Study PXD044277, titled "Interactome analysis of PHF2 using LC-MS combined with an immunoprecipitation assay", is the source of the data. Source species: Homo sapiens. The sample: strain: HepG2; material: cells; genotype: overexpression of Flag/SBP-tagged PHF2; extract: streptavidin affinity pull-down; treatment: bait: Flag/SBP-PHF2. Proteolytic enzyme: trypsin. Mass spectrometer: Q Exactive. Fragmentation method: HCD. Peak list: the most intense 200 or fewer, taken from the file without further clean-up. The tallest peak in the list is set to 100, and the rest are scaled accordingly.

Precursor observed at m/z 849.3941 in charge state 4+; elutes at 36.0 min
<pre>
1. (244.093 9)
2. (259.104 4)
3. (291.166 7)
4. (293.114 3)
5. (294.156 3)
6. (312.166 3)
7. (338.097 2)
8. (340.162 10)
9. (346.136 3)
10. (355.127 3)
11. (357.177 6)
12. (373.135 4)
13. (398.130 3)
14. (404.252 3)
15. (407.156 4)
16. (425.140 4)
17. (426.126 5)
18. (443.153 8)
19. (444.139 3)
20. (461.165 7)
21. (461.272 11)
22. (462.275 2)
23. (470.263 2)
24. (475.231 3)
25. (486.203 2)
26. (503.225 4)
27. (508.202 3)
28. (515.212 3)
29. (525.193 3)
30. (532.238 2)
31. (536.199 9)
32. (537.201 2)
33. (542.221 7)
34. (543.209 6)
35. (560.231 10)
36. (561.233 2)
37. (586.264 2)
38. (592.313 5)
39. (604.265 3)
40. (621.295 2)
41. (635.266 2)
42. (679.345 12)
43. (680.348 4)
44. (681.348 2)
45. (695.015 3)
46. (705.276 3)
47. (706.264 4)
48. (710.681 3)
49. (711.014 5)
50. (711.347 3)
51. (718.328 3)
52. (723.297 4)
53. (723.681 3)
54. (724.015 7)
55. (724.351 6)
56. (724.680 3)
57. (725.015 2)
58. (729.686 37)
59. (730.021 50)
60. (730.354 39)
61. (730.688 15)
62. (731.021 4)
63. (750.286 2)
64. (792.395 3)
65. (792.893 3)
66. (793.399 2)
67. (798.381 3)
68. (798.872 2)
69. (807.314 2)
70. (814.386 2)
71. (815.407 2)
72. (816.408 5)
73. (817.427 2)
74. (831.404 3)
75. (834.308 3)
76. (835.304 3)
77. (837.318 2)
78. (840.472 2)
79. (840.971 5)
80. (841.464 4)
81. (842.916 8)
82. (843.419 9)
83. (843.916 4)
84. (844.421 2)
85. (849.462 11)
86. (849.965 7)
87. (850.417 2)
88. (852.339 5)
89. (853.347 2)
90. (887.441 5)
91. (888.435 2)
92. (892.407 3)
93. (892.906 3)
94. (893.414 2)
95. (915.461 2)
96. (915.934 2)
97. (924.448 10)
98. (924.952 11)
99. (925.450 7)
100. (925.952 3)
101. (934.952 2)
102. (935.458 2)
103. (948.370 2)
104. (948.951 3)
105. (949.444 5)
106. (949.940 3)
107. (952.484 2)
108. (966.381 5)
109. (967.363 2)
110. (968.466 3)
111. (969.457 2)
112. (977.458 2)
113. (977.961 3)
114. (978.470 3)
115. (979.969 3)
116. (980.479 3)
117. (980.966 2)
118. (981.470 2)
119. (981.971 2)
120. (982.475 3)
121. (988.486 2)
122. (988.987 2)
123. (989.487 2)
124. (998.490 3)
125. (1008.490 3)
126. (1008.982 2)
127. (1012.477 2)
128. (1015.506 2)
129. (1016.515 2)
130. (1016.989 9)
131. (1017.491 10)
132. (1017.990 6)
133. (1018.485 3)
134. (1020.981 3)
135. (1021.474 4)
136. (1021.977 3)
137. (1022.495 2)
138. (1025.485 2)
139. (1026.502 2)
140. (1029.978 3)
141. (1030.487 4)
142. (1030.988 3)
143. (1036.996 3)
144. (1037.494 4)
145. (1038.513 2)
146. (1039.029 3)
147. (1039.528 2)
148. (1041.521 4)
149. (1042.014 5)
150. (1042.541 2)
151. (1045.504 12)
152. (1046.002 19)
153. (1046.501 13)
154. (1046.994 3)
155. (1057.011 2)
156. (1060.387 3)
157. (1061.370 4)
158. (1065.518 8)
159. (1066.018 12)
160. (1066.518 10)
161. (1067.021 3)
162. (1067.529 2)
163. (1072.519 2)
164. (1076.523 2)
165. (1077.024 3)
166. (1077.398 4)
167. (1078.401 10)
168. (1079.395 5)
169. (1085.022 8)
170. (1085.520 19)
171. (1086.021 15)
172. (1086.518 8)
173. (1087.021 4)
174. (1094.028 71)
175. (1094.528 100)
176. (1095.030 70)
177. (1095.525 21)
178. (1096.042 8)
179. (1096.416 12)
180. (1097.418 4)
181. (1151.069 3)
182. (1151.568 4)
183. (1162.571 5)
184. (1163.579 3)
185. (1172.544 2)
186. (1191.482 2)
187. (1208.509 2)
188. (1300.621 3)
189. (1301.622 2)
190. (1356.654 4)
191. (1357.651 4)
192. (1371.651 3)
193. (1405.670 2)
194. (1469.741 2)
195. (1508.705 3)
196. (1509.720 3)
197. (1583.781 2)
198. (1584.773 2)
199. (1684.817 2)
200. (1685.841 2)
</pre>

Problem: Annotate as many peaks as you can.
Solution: y3 = 291.166 | y4 = 404.252 | y5 = 461.272 | y6 = 592.313 | y7 = 679.345 | y8 = 816.408 | y9 = 887.441 | y10 = 1015.506 | y11 = 1162.571 | y12 = 1356.654 | y13 = 1469.741 | y14 = 1583.781 | y14²⁺ = 792.395 | y15 = 1684.817 | y15²⁺ = 842.916 | y16²⁺ = 924.448 | y17²⁺ = 988.486 | y18²⁺ = 1016.989 | y19²⁺ = 1045.504 | y20²⁺ = 1094.028 | y20³⁺ = 729.686 | b3 = 259.104 | b4 = 346.136 | b5 = 461.165 | b6 = 560.231 | b7 = 723.297 | b8 = 852.339 | b9 = 966.381 | b11 = 1208.509 | y16-NH3²⁺ = 915.934 | y17-NH3²⁺ = 979.969 | y19-NH3²⁺ = 1036.996 | y20-H2O²⁺ = 1085.022 | y20-NH3²⁺ = 1085.520 | b5-H2O = 443.153 | b5-NH3 = 444.139 | b6-H2O = 542.221 | b6-NH3 = 543.209 | b7-NH3 = 706.264 | b8-NH3 = 835.304 | b9-H2O = 948.370 | b10-NH3 = 1078.401 | b11-NH3 = 1191.482 | a6 = 532.238 | int(EN) = 244.093 | int(YE) = 293.114 | int(PGGQ) = 340.162 | int(ENE-H2O) = 355.127 | int(NEI) = 357.177 | int(ENE) = 373.135 | int(YEN) = 407.156 | int(PGGQY) = 503.225 | int(YENE) = 536.199 | y5 iso1 = 462.275 | int(YENE) iso1 = 537.201 | b6 iso1 = 561.233 | y7 iso1 = 680.348 | y7 iso2 = 681.348 | y20³⁺ iso1 = 730.021 | y20³⁺ iso2 = 730.354 | y20³⁺ iso3 = 730.688 | y14²⁺ iso1 = 792.893 | y14²⁺ iso2 = 793.399 | y15²⁺ iso1 = 843.419 | y15²⁺ iso2 = 843.916 | y15²⁺ iso3 = 844.421 | b8 iso1 = 853.347 | y16²⁺ iso1 = 924.952 | y16²⁺ iso2 = 925.450 | y16²⁺ iso3 = 925.952 | y17-NH3²⁺ iso1 = 980.479 | y17²⁺ iso1 = 988.987 | y17²⁺ iso2 = 989.487 | y10 iso1 = 1016.515 | y18²⁺ iso1 = 1017.491 | y18²⁺ iso2 = 1017.990 | y18²⁺ iso3 = 1018.485 | y19-NH3²⁺ iso1 = 1037.494 | y19²⁺ iso1 = 1046.002 | y19²⁺ iso2 = 1046.501 | b10-NH3 iso1 = 1079.395 | y20-NH3²⁺ iso1 = 1086.021 | y20-NH3²⁺ iso2 = 1086.518 | y20-NH3²⁺ iso3 = 1087.021 | y20²⁺ iso1 = 1094.528 | y20²⁺ iso2 = 1095.030 | y20²⁺ iso3 = 1095.525 | y11 iso1 = 1163.579 | y12 iso1 = 1357.651 | y14 iso1 = 1584.773

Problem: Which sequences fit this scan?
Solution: SGNSDVYENEIPGGQYTNLH(cam)FQAHSMGLGSK
Estimated confidence: 90%
Runners-up: none close

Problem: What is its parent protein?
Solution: Pyruvate carboxylase, mitochondrial (PC, P11498), residues 856 to 886.

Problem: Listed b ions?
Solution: b3, b4, b5, b6, b7, b8, b9 and b11.